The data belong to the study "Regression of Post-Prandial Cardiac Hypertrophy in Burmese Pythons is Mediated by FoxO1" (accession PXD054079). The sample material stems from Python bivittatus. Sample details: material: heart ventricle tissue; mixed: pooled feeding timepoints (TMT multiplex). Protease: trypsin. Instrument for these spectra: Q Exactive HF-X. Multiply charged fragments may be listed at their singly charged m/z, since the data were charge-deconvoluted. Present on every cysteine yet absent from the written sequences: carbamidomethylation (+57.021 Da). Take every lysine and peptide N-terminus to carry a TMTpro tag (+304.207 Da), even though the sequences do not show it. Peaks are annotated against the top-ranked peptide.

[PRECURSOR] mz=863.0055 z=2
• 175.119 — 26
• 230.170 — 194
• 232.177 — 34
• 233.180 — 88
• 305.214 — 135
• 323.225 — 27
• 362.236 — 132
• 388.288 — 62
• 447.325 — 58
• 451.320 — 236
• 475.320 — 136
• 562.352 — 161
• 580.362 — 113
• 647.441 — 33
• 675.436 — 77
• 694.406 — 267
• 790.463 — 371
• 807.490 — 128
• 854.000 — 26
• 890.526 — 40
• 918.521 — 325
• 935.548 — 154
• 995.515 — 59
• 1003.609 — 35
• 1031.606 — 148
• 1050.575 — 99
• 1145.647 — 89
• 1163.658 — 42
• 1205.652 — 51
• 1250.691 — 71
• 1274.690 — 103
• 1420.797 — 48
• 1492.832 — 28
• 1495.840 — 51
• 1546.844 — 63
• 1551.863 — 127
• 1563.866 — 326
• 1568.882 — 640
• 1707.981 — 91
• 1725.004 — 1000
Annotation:
y_1 +K: 451.320
y_2 +E: 580.362
y_3 +N: 694.406
y_4 +I: 807.490
y_5 +Q: 935.548
y_6 +D: 1050.575
y_7 +L: 1163.658
y_8 +S: 1250.691
b_1 +G: 362.236
b_2 +L: 475.320
b_3 +S: 562.352
b_4 +L: 675.436
b_5 +D: 790.463
b_6 +Q: 918.521
b_7 +I: 1031.606
b_8 +N: 1145.647
b_9 +E: 1274.690
a_2: 447.325
a_4: 647.441
a_6: 890.526
a_7: 1003.609
p-H2O^2: 854.000
p: 1725.004
intact tag: 305.214
Shortlist:
1) GLSLDQINEK, high
Mods: only the fixed ones; Chemical formula: C63[13C]14H131N15[15N]4O24; Calculated mass: 1723.9965 Da; Precursor error: -0.1 ppm; Intensity explained: 68%; Bond coverage: 9 of 9; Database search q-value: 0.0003; Protein match: Laminin subunit beta-2-like (LOC103065111, A0A9F2R7Z9); Measured neutral mass: 1723.996 Da; Residues the ladder does not order: none